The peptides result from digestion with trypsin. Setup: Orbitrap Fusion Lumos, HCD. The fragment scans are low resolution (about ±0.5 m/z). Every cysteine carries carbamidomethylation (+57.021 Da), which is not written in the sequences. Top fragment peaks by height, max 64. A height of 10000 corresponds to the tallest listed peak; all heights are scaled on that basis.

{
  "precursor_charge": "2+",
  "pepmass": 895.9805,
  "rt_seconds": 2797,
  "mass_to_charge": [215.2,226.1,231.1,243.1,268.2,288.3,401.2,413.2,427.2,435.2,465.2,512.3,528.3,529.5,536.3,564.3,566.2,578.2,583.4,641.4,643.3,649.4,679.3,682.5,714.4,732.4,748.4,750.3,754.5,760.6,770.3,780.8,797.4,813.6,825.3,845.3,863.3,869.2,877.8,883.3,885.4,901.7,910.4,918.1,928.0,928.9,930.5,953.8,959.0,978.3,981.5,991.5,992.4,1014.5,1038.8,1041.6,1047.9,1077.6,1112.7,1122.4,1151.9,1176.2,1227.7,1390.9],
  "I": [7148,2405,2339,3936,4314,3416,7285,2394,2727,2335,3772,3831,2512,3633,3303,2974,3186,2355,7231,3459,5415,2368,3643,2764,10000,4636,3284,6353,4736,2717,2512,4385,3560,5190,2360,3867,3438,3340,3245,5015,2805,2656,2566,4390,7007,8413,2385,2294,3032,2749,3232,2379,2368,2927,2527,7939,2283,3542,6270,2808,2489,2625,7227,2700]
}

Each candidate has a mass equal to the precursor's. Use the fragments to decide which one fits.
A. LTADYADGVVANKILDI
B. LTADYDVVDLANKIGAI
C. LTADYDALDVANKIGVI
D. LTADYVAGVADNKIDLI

LTADYDALDVANKIGVI (C). b and y ions that find a matching peak: 8 for A, 10 for B, 21 for C and 7 for D.

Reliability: 0.99
Ion assignments: 215.2 [b2], 231.1 [y2], 268.2 [b3-H2O], 288.3 [y3], 401.2 [y4 or b4], 529.5 [y5], 536.3 [a5], 564.3 [b5], 643.3 [y6], 679.3 [b6], 714.4 [y7], 750.3 [b7], 813.6 [y8], 863.3 [b8], 978.3 [b9], 1041.6 [y10], 1077.6 [b10], 1112.7 [y11], 1227.7 [y12]